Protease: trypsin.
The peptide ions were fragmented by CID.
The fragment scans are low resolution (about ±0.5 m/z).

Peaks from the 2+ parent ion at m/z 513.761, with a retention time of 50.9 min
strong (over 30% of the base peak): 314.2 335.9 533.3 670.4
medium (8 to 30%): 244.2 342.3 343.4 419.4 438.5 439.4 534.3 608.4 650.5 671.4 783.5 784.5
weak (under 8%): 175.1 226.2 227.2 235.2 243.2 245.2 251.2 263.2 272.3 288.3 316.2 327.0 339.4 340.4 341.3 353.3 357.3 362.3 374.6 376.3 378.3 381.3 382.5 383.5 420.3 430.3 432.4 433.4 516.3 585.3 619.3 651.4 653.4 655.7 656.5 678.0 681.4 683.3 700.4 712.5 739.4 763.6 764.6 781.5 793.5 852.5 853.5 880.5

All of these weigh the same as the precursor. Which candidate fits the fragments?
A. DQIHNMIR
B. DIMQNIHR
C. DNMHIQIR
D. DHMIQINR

A, namely DQIHNMIR. How many b and y ions match? 12 for A, 2 for B, 4 for C and 2 for D.

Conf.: 99%
Matched peaks: 175.1 (y1); 288.3 (y2); 419.4 (y3); 533.3 (y4); 670.4 (y5); 335.9 (y5^2); 783.5 (y6); 244.2 (b2); 357.3 (b3); 608.4 (b5); 739.4 (b6); 852.5 (b7); 653.4 (y5-17); 226.2 (b2-18); 227.2 (b2-17); 420.3 (y3 iso1); 534.3 (y4 iso1); 671.4 (y5 iso1); 784.5 (y6 iso1); 853.5 (b7 iso1)